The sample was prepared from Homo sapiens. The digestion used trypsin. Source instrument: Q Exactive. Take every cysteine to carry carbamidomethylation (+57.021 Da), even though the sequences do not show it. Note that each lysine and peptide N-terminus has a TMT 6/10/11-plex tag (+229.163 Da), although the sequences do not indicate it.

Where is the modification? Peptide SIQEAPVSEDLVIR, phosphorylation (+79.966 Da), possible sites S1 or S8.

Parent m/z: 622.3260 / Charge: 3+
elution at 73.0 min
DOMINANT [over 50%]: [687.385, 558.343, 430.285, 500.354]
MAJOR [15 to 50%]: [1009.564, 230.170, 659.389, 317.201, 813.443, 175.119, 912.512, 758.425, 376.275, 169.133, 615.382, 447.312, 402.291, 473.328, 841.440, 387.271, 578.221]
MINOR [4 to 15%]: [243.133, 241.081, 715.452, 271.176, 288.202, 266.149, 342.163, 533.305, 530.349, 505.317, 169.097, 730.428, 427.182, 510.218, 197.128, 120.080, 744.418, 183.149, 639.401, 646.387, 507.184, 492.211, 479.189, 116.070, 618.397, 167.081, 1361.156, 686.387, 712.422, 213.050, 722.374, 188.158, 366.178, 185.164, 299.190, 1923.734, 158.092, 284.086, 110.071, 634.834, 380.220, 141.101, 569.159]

The site that agrees with b2 at 430.285, b3 at 558.343 and b4 at 687.385 is S8 and not S1. Site assignment: S8 (SIQEAPVS(+79.97)EDLVIR).

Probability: 0.99
Assigned peaks: int. AP-CO (141.10) | y1-NH3 (158.09) | int. AP (169.10) | int. PV-CO (169.13) | y1 (175.12) | int. PV (197.13) | tag ion (230.17) | y2-NH3 (271.18) | y2 (288.20) | y5-H2O++ (299.19) | b1 (317.20) | y3 (387.27) | a2 (402.29) | b2 (430.29) | y4 (500.35) | a3 (530.35) | b3 (558.34) | y5 (615.38) | a4 (659.39) | b4 (687.39) | a5 (730.43) | y6 (744.42) | b5 (758.43) | y7-H3PO4 (813.44) | y8-H3PO4 (912.51) | y9-H3PO4 (1009.56)